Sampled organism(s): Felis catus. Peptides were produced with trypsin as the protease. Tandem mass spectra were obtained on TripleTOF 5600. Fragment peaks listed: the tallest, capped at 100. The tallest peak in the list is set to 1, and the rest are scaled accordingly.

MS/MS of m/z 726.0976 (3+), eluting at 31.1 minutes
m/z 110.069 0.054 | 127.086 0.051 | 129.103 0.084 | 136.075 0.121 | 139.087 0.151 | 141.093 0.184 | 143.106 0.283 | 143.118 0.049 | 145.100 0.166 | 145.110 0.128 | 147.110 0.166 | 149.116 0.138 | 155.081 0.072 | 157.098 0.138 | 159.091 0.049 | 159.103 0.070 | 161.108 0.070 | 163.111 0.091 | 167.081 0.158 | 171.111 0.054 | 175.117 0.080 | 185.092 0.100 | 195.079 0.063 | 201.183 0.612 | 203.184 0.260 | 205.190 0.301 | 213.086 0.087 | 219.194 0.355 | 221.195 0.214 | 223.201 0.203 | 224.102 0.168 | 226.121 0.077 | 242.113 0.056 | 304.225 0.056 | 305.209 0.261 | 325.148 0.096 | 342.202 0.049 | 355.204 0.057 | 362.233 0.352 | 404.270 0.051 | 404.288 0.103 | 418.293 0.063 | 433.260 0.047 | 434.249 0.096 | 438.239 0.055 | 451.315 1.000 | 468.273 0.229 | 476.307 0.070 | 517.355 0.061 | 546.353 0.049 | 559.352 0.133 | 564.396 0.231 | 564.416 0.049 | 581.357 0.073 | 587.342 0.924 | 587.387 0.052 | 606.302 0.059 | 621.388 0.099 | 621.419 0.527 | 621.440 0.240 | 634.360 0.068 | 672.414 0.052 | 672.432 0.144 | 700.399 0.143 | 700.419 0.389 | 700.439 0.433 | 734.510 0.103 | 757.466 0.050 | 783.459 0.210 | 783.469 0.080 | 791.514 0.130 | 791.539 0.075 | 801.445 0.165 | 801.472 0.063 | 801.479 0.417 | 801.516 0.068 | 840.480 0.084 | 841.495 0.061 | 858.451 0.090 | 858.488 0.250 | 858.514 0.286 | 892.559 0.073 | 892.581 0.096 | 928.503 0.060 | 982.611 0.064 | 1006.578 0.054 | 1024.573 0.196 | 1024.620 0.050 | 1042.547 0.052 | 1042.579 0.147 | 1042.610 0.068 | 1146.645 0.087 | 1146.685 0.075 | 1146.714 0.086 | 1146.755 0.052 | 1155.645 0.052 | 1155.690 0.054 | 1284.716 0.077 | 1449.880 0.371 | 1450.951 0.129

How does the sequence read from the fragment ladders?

Precursor m/z 726.0976, charge 3+, neutral mass 2175.271 Da.

Series: y; read from: C-terminus; start: water plus a proton (19.018):
y1 451.315: +432.297 = K(+304.21)
y2 564.396: +113.081 = L/I
y3 621.419: +57.023 = G
y4 734.510: +113.091 = L/I
y5 791.539: +57.029 = G
y6 892.581: +101.042 = T
MH+ exceeds the last y ion by 1283.70, corresponding to an unresolved gap

Reading the b ions from the N-terminus, with a proton (1.007) as the start:
b1 362.233: +361.226 = G with the terminal +304.21
b3 587.342: +225.109 = a gap that could be P + Q
b4 700.439: +113.097 = L/I
b5 801.479: +101.040 = T
b6 858.488: +57.009 = G
b8 1042.579: +184.091 = a gap that could be P + S
b10 1284.716: +242.137 = a gap that could be E + L/I

The steps fix [iTRAQ8plex]-G(225.109 Da)LTG(184.091 Da)(242.137 Da)TGLGLK[iTRAQ8plex], where a mass stands for residues that they leave open. Read L as L or I.

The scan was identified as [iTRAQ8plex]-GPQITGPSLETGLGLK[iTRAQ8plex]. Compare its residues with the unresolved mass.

PQ accounts for the 225.109 gap (calc. 225.111).
PS accounts for the 184.091 gap (calc. 184.085).
LE accounts for the 242.137 gap (calc. 242.127).
Its calculated mass is 2175.272 Da, and the precursor gives 2175.271.

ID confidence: 0.99
Peak identities: 224.102 internal-GPS-18; 242.113 internal-GPS; 362.233 b1; 451.315 y1; 559.352 a3; 564.396 y2; 587.342 b3; 621.419 y3; 672.432 a4; 700.439 b4; 734.510 y4; 783.469 b5-18; 791.539 y5; 801.479 b5; 840.480 b6-18; 858.488 b6; 892.581 y6; 1024.573 b8-18; 1042.579 b8; 1155.690 b9; 1284.716 b10